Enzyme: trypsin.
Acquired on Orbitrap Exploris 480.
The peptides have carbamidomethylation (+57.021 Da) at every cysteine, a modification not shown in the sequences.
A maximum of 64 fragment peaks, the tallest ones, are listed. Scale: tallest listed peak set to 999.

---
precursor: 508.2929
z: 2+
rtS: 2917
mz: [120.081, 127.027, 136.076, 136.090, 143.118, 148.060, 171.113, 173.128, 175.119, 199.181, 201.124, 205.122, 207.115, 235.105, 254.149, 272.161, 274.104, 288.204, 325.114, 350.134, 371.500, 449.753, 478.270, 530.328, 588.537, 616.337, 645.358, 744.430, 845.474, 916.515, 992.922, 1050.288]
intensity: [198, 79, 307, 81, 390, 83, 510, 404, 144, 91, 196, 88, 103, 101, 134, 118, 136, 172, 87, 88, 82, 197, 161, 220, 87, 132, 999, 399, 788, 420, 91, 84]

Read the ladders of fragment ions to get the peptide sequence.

With a charge of 2+, the precursor at m/z 508.2929 amounts to 1014.571 Da as a neutral molecule.

y ions, from the C-terminus, starting at water plus a proton (19.018):
y1 175.119: +156.101 = R
y2 288.204: +113.085 = L/I
y4 530.328: +242.124 = a gap consistent with E + L/I, or K + N
y5 645.358: +115.030 = D
y6 744.430: +99.072 = V
y7 845.474: +101.044 = T
y8 916.515: +71.041 = A
Whole peptide (MH+) minus the last y ion: 99.06 = V

b fragments, read from the N-terminus, starting with one proton (1.007):
b2 171.113: +170.106 = a gap consistent with A + V, or G + L/I
b3 272.161: +101.048 = T

What the steps support is VATVD[242.124 Da]LR; they leave the rest open. L = Leu or Ile.

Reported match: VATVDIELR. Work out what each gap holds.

- IE: calculated 242.127, observed 242.124
Calculated mass 1014.571 Da; observed 1014.571 Da.

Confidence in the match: confident
Peaks accounted for:
- 143.12: a2
- 171.11: b2
- 173.13: internal TV-28
- 175.12: y1
- 201.12: internal TV
- 254.15: b3-18
- 272.16: b3
- 288.20: y2
- 449.75: y8-18^2+
- 530.33: y4
- 645.36: y5
- 744.43: y6
- 845.47: y7
- 916.52: y8